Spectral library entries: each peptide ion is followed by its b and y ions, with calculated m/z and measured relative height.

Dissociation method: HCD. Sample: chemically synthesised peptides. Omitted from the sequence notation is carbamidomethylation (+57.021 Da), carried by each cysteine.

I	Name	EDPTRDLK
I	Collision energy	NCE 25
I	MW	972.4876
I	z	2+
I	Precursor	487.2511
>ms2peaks
147.113 10 [y1] / 245.077 7 [b2] /
260.197 79 [y2] / 365.216 100 [y6²⁺] /
422.730 10 [y7²⁺] / 632.373 2 [y5] /
714.305 65 [b6] / 729.425 23 [y6] /
827.389 10 [b7]
$$$$

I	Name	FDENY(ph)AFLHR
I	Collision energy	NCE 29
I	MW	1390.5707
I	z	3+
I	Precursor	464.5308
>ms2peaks
175.119 68 [y1] / 263.103 29 [b2] /
286.669 7 [y4²⁺] / 312.178 68 [y2] /
425.262 100 [y3] / 443.702 20 [y6²⁺] /
500.724 41 [y7²⁺] / 506.188 10 [b4] /
565.245 10 [y8²⁺] / 572.330 75 [y4] /
622.758 85 [y9²⁺] / 643.367 60 [y5] /
749.218 10 [b5] / 820.255 7 [b6] /
886.397 25 [y6] / 1000.440 14 [y7]
$$$$

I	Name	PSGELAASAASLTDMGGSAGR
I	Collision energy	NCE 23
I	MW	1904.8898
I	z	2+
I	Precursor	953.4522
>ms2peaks
555.277 50 [b6] / 626.314 100 [b7] /
851.368 100 [y9] / 855.421 50 [b10] /
1051.484 100 [y11] / 1122.521 100 [y12] /
1193.558 50 [y13] / 1280.590 100 [y14] /
1351.627 50 [y15]
$$$$

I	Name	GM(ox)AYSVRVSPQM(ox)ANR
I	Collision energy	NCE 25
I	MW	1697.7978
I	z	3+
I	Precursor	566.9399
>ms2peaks
205.064 20 [b2] / 276.101 12 [b3] /
360.199 1 [y3] / 366.677 6 [y6²⁺] /
439.165 1 [b4] / 484.237 3 [b9²⁺] /
507.234 2 [y4] / 537.777 4 [y9²⁺] /
587.311 7 [y10²⁺] / 630.828 31 [y11²⁺] /
635.293 1 [y5] / 712.359 41 [y12²⁺] /
732.346 6 [y6] / 747.878 100 [y13²⁺] /
819.378 1 [y7] / 967.467 2 [b9]
$$$$

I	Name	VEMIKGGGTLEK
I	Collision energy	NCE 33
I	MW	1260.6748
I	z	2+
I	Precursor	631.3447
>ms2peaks
147.113 65 [y1] / 229.118 100 [b2] /
276.155 23 [y2] / 360.159 61 [b3] /
389.239 8 [y3] / 395.227 13 [y8²⁺] /
451.769 4 [y9²⁺] / 473.243 10 [b4] /
490.287 3 [y4] / 517.289 38 [y10²⁺] /
547.309 3 [y5] / 558.292 3 [b11²⁺] /
581.810 20 [y11²⁺] / 604.330 7 [y6] /
658.359 6 [b6] / 661.352 71 [y7] /
789.446 64 [y8] / 873.450 8 [b9] /
902.531 25 [y9] / 986.534 5 [b10] /
1033.571 24 [y10] / 1162.614 5 [y11]
$$$$

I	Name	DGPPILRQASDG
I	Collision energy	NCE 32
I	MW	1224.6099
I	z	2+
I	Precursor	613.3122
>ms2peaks
173.056 5 [b2] / 191.066 8 [y2] /
270.108 10 [b3] / 278.098 5 [y3] /
367.161 5 [b4] / 477.194 1 [y5] /
478.762 14 [y9²⁺] / 480.245 5 [b5] /
518.283 5 [b10²⁺] / 527.288 65 [y10²⁺] /
593.329 1 [b6] / 633.295 19 [y6] /
746.379 27 [y7] / 749.430 4 [b7] /
859.463 16 [y8] / 877.489 4 [b8] /
948.526 9 [b9] / 956.516 100 [y9] /
1035.558 4 [b10] / 1053.569 4 [y10]
$$$$

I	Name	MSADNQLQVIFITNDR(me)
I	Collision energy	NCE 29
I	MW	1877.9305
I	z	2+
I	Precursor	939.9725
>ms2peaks
189.135 12 [y1] / 219.080 5 [b2] /
290.117 2 [b3] / 304.162 1 [y2] /
405.144 7 [b4] / 418.204 8 [y3] /
519.187 8 [b5] / 519.252 41 [y4] /
632.336 26 [y5] / 647.245 15 [b6] /
760.329 14 [b7] / 779.405 89 [y6] /
888.388 10 [b8] / 892.489 93 [y7] /
987.456 14 [b9] / 991.557 68 [y8] /
1100.541 6 [b10] / 1119.616 100 [y9] /
1232.700 67 [y10] / 1247.609 3 [b11] /
1360.758 17 [y11] / 1474.801 7 [y12] /
1589.828 2 [y13]
$$$$

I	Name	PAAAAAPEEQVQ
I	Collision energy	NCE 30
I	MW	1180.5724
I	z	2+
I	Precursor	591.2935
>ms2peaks
147.076 100 [y1] / 169.097 8 [b2] /
240.134 22 [b3] / 246.145 36 [y2] /
311.171 24 [b4] / 374.203 2 [y3] /
382.208 38 [b5] / 453.246 69 [b6] /
503.246 3 [y4] / 550.298 4 [b7] /
679.341 20 [b8] / 729.341 25 [y6] /
800.378 4 [y7] / 808.384 13 [b9] /
936.442 34 [b10] / 1035.510 11 [b11]
$$$$

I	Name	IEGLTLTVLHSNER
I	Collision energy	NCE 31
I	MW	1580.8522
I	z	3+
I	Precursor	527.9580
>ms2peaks
175.119 12 [y1] / 243.134 75 [b2] /
300.155 38 [b3] / 304.162 3 [y2] /
321.651 12 [y5²⁺] / 378.193 11 [y6²⁺] /
413.239 2 [b4] / 418.204 8 [y3] /
427.728 9 [y7²⁺] / 478.251 40 [y8²⁺] /
505.237 52 [y4] / 514.287 2 [b5] /
534.793 31 [y9²⁺] / 585.317 60 [y10²⁺] /
641.859 10 [y11²⁺] / 642.295 100 [y5] /
670.370 94 [y12²⁺] / 734.891 50 [y13²⁺] /
755.379 91 [y6] / 827.487 1 [b8] /
854.448 51 [y7] / 955.496 79 [y8] /
1068.580 21 [y9] / 1169.627 13 [y10]
$$$$

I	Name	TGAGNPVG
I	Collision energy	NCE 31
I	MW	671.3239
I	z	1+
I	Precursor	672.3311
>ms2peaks
230.114 8 [b3] / 272.160 100 [y3] /
401.178 31 [b5] / 498.231 8 [b6] /
597.299 10 [b7]
$$$$